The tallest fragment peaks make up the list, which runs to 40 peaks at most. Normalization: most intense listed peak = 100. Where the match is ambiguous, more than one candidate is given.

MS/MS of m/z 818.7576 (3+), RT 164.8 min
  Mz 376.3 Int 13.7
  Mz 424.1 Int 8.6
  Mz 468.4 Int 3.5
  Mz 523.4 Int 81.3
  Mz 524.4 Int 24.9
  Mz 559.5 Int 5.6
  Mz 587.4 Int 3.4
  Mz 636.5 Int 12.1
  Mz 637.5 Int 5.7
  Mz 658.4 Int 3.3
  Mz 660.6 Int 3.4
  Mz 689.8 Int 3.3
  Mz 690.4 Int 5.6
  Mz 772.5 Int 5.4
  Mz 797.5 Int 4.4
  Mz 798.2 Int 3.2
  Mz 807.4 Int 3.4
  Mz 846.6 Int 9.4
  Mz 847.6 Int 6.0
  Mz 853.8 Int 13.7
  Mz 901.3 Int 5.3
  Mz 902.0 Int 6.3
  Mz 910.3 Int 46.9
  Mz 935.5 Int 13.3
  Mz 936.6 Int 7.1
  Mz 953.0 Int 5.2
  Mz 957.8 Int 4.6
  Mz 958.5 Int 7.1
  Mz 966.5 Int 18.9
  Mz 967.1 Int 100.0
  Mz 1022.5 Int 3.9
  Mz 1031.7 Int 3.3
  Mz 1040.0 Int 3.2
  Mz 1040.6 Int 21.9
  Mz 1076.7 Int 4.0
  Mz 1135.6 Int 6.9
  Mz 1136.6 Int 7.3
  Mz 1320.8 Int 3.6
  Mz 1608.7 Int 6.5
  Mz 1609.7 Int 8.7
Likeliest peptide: (tmt)-NDQANYSLNT(fo)DDPLIFK(tmt)
Reliability: strong
PTMs: a TMT 6/10/11-plex tag on the N-terminus, formylation on T10 and a TMT 6/10/11-plex tag on K17; Molecular formula: C103[13C]8H170N24[15N]2O36; Theoretical neutral mass: 2453.2480 Da; Error: +1.2 ppm; Explained intensity: 61%; Bond coverage: 12 of 16; Protein: Adenosine deaminase (ADA, P00813); Precursor neutral mass: 2453.251 Da
Fragment assignments: 376.3 y1, 424.1 y5²⁺, 523.4 y2, 524.4 y2 iso1, 587.4 b3, 636.5 y3, 637.5 y3 iso1, 658.4 b4, 660.6 y9²⁺, 689.8 b10²⁺, 772.5 b5, 846.6 y5, 847.6 y5 iso1, 853.8 b13²⁺, 910.3 b14²⁺, 935.5 b6, 936.6 b6 iso1, 966.5 b15²⁺, 1022.5 b7, 1040.0 b16²⁺, 1076.7 y7, 1135.6 b8, 1608.7 b12

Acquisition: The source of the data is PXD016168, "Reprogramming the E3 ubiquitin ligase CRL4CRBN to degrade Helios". organism=Homo sapiens. Recorded for this sample: run type: fraction series; strain: Jurkat; material: cells; health: T-cell acute lymphoblastic leukemia cell line; time: 4 hours; tmt channels: vehicle (DMSO) x3, ALV1 1 µM, ALV2 1 µM; fraction: 23. Protease used: trypsin. The spectra come from Orbitrap Fusion Lumos, and fragmentation was by CID. The fragment scans are low resolution (about ±0.5 m/z).